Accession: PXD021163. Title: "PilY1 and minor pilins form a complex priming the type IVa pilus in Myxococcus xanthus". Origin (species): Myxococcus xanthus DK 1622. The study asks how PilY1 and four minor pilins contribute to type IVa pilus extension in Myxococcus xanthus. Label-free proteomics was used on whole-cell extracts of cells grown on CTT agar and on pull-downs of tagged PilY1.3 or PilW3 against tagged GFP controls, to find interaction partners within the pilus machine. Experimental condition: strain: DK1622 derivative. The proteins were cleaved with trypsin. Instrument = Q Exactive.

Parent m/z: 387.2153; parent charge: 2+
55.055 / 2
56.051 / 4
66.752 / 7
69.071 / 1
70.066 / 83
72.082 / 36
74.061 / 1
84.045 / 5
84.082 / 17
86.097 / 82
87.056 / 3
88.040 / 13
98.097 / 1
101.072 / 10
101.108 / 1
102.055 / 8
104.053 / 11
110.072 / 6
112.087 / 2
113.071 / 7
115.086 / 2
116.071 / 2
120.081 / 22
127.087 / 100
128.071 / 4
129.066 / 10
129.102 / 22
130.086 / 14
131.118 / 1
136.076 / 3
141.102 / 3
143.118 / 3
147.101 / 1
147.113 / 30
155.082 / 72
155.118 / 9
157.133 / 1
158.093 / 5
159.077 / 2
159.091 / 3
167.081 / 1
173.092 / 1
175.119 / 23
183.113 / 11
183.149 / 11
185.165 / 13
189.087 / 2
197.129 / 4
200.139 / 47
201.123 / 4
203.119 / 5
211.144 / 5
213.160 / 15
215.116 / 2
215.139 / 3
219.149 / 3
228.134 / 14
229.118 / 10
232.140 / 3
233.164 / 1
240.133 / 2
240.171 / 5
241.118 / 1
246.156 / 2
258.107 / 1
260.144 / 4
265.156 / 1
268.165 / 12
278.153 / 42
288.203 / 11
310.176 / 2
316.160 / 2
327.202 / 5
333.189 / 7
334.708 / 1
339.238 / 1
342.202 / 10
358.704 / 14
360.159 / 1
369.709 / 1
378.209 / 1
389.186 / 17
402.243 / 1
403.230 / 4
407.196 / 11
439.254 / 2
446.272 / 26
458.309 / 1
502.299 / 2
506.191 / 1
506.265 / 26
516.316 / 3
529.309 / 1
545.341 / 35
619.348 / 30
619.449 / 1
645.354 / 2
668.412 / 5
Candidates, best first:
1. GPLVEMK	99%
Formula: C34H60N8O10S; Error: +1.0 ppm; Share of listed intensity explained: 66%; Bonds covered: 6 of 6; Neutral mass: 772.416 Da; Order taken from the database: none
Peak labels: Imm-P = 70.066; Imm-V = 72.082; Imm-E-H2O = 84.045; Imm-K-NH3 = 84.082; Imm-L/I = 86.097; Imm-K = 101.108; Imm-E = 102.055; Imm-M = 104.053; a2 = 127.087; y1-H2O = 129.102; y1-NH3 = 130.086; y1 = 147.113; b2 = 155.082; int. PL-CO = 183.149; int. LV-CO = 185.165; int. VE-CO = 201.123; int. PL = 211.144; int. LV = 213.160; int. VE = 229.118; a3 = 240.171; y2-H2O = 260.144; b3 = 268.165; y2 = 278.153; y5 2+ = 310.176; int. LVE = 342.202; y6 2+ = 358.704; int. VEM = 360.159; p-H2O 2+ = 378.209; y3-H2O = 389.186; y3 = 407.196; int. PLVE = 439.254; y4 = 506.265; y5 = 619.348
Looks chimeric with: NLVLTGR (2+), giving y1 = 175.119; b2 = 228.134; y2 = 232.140; b3 = 327.202; y3 = 333.189; y4 = 446.272; y5 = 545.341